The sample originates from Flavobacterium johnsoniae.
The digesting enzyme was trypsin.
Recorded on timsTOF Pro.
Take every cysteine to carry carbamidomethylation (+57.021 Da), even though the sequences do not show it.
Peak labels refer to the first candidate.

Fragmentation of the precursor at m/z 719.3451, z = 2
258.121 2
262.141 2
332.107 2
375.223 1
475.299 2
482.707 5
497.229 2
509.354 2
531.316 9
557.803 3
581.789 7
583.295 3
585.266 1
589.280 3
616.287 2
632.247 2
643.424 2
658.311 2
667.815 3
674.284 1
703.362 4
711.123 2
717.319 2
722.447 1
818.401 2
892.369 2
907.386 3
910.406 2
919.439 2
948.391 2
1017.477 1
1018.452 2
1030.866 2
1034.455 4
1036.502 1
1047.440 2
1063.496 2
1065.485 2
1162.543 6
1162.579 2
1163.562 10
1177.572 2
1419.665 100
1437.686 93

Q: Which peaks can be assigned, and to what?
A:
258.12: b(2)-H2O
262.14: y(2)
375.22: y(3)
482.71: b(9)++
531.32: y(5)
581.79: y(11)++
703.36: y(7)
717.32: b(6)-H2O
818.40: y(8)
907.39: b(8)
919.44: y(9)
1034.46: y(10)
1162.54: y(11)
1437.69: precursor

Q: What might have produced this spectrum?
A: {"QFKDTDGDGVIDK": "99%"}

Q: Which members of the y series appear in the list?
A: y2, y3, y5, y7, y8, y9, y10 and y11.

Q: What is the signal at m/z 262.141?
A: That peak, m/z 262.141, is y(2): the last 2 residues (DK), charge 1+.

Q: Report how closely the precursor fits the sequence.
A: The expected m/z is 719.3464, making the error -1.9 ppm.

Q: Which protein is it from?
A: Thrombospondin type 3 repeat-containing protein (SAMN05444388_10561, A0A1M5NM96), residues 455 to 467; number of other genes with the same peptide: 1.